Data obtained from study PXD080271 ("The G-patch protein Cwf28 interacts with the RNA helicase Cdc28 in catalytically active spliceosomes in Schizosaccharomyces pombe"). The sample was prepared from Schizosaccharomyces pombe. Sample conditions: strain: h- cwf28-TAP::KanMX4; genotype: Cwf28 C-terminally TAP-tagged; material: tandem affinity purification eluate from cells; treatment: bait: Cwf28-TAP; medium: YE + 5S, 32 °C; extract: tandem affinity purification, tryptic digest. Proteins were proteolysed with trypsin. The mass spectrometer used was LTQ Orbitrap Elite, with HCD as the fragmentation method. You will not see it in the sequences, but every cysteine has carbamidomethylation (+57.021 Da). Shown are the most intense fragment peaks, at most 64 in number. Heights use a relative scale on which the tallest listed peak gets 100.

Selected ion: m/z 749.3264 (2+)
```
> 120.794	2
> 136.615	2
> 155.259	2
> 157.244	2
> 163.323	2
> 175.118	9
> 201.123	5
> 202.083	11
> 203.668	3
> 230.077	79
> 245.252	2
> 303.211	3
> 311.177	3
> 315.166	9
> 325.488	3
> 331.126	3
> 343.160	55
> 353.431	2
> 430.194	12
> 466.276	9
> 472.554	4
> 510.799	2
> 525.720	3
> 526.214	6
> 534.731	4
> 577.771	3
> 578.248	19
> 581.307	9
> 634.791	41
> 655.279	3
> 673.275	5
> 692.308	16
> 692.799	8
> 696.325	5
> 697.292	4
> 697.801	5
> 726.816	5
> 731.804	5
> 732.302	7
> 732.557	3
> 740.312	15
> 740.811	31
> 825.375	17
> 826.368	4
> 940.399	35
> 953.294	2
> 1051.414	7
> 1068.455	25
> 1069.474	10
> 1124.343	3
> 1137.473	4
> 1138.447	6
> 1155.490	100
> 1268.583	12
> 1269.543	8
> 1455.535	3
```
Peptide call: NDISQDEDDYKR (secure)
PTMs: none
Bonds covered: 11 of 11
Taxon: Schizosaccharomyces pombe
Residues whose order the peaks leave open: none
What each peak is:
ion	m/z
y1	175.118
int IS	201.123
a2	202.083
b2	230.077
y2	303.211
a3	315.166
int SQD	331.126
b3	343.160
b4	430.194
y3	466.276
y8-H2O(2+)	525.720
y8-NH3(2+)	526.214
y8(2+)	534.731
y9(2+)	578.248
y4	581.307
y10(2+)	634.791
b6-H2O	655.279
b6	673.275
y11(2+)	692.308
y5	696.325
prec-H2O(2+)	740.312
prec-NH3(2+)	740.811
y6	825.375
y7	940.399
y8-NH3	1051.414
y8	1068.455
y9-H2O	1137.473
y9-NH3	1138.447
y9	1155.490
y10	1268.583